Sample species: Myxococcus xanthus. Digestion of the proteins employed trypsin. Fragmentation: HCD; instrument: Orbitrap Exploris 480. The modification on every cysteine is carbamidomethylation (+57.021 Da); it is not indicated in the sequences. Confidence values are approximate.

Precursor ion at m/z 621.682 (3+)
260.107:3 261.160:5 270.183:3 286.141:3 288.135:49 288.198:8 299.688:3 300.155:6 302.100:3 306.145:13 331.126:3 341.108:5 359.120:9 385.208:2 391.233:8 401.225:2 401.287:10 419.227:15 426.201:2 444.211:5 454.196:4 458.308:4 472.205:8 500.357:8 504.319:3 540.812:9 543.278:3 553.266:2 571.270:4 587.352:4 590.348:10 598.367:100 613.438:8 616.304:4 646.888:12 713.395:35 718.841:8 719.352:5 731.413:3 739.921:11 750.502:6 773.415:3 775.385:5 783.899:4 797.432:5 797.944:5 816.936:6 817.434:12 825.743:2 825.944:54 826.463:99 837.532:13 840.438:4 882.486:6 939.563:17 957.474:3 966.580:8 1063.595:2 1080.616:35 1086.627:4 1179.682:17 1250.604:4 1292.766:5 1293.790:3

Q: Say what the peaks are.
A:
y3: 401.29
y4: 500.36
y5: 613.44
y6: 750.50
y7: 837.53
y8: 966.58
y9: 1080.62
y9++: 540.81
y10: 1179.68
y10++: 590.35
y11: 1292.77
y11++: 646.89
y13++: 739.92
y14++: 797.43
y15++: 825.94
y16++: 882.49
b3: 270.18
b4: 385.21
b6: 571.27
b12: 1250.60
y9-NH3: 1063.60
y13-NH3++: 731.41
y15-H2O++: 816.94
y15-NH3++: 817.43
b6-H2O: 553.27
a6: 543.28
IGD internal: 286.14
GEL internal: 300.16
DGE internal: 302.10
NES internal: 331.13
GDGE internal: 359.12

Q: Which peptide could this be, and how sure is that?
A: VIGDGELVNESHLVILR - 99%